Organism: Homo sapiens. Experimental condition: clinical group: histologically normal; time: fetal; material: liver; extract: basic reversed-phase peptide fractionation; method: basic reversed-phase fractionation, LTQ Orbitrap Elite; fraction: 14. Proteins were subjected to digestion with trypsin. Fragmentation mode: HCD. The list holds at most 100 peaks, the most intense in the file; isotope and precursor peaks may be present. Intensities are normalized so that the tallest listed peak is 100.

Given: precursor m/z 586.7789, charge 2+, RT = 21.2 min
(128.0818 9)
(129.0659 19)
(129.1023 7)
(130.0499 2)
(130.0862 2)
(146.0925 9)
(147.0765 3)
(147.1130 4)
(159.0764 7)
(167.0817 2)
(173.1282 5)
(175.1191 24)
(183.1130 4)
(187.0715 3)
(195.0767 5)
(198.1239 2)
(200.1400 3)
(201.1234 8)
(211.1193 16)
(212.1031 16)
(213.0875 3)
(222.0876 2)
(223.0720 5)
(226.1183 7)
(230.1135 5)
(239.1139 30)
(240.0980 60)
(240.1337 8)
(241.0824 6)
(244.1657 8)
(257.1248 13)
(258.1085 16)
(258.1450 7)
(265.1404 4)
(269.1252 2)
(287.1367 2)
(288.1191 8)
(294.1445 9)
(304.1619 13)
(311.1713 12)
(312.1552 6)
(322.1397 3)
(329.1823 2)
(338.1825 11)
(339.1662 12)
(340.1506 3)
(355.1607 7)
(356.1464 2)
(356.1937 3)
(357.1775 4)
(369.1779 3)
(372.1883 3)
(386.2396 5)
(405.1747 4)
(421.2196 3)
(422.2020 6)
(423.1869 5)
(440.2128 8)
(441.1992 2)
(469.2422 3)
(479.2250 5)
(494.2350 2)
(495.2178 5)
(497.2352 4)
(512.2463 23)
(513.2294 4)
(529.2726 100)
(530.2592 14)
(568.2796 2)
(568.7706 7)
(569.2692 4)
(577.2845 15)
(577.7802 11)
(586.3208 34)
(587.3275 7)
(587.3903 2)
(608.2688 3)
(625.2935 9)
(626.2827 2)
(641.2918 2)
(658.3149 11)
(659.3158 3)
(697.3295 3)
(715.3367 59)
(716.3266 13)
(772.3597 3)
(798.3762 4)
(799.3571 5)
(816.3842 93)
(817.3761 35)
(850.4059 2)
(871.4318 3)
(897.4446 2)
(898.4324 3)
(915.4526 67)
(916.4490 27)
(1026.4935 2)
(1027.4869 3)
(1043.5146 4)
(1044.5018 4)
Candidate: QQVTGEPQER picked at isotope +1, possible or Q[Deamidated]QVTGEPQER, unlikely or QQ[Deamidated]VTGEPQER, unlikely
From protein: Alpha-hemoglobin-stabilizing protein (AHSP, Q9NZD4) | Position in protein: 54-63 | Species: Homo sapiens
What each peak is, assuming the first: 159.0764 is int TG, 173.1282 is int VT-CO, 175.1191 is y1, 183.1130 is int VT-H2O, 187.0715 is int GE, 198.1239 is int PQ-CO, 201.1234 is int VT, 226.1183 is int PQ, 230.1135 is int QE-CO, 239.1139 is b2-H2O, 240.0980 is b2-NH3, 240.1337 is int VTG-H2O, 257.1248 is b2, 258.1085 is int QE, 258.1450 is int VTG, 287.1367 is y2-NH3, 288.1191 is int TGE, 304.1619 is y2, 311.1713 is int QVT-H2O, 329.1823 is int QVT, 338.1825 is b3-H2O, 339.1662 is b3-NH3, 355.1607 is int EPQ, 356.1937 is b3, 440.2128 is b4-NH3, 497.2352 is b5-NH3, 512.2463 is y4-NH3, 529.2726 is y4, 577.2845 is precursor-H2O 2+, 625.2935 is b6-H2O, 626.2827 is b6-NH3, 641.2918 is y5-NH3, 658.3149 is y5, 659.3158 is y5 13C, 697.3295 is y6-H2O, 715.3367 is y6, 798.3762 is y7-H2O, 799.3571 is y7-NH3, 816.3842 is y7, 850.4059 is b8-H2O, 897.4446 is y8-H2O, 898.4324 is y8-NH3, 915.4526 is y8, 916.4490 is y8 13C, 1026.4935 is y9-NH3, 1043.5146 is y9